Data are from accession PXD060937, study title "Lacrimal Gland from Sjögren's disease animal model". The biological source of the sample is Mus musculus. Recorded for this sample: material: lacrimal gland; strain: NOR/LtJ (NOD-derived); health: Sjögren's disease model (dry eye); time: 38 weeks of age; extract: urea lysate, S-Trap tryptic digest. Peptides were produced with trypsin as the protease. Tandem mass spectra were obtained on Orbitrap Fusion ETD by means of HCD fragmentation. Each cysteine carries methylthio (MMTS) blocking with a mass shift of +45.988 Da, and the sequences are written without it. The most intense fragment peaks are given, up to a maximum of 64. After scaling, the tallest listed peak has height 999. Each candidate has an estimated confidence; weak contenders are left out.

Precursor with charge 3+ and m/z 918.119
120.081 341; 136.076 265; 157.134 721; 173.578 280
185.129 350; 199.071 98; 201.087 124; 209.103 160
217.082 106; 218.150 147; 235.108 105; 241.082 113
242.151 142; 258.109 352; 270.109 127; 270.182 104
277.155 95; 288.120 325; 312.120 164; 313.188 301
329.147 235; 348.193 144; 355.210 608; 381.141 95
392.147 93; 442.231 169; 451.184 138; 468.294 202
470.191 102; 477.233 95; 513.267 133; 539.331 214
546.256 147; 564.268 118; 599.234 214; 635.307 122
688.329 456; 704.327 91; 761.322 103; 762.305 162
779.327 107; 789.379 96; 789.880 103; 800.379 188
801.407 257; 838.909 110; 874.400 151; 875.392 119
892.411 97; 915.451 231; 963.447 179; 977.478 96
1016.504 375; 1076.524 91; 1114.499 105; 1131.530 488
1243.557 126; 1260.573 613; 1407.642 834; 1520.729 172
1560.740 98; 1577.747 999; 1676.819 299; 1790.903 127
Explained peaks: 120.081 imm. F | 136.076 imm. Y | 157.134 a2+ | 185.129 b2+ | 199.071 int SE-H2O | 201.087 int EA | 209.103 int HA | 217.082 int SE | 218.150 y2+ | 235.108 int AY | 242.151 int LQ | 258.109 int QE | 270.109 int EAS-H2O | 270.182 int LVG | 277.155 int YL | 288.120 int EAS | 313.188 b3+ | 329.147 int QEA | 348.193 int AYL | 355.210 y3+ | 392.147 int FED | 442.231 b4+ | 451.184 int SEAY | 468.294 y4+ | 477.233 int EAYL | 513.267 b5+ | 539.331 y5+ | 688.329 y6+ | 704.327 y12++ | 789.379 y14++ | 789.880 y14++ iso1 | 800.379 b8+ | 801.407 y7+ | 838.909 y15++ | 915.451 y8+ | 963.447 b9+ | 1016.504 y9+ | 1076.524 b10+ | 1114.499 y10-NH3+ | 1131.530 y10+ | 1243.557 y11-NH3+ | 1260.573 y11+ | 1407.642 y12+ | 1520.729 y13+ | 1577.747 y14+ | 1676.819 y15+
Peptide candidates:
- ALQEASEAYLVGLFEDTNLCAIHAK (prob. 99%)
Modifications: only the fixed ones
Calculated monoisotopic mass: 2751.3248 Da
Share of listed intensity explained: 83%
Backbone bonds with an ion: 20 of 24
Precursor neutral mass: 2751.335 Da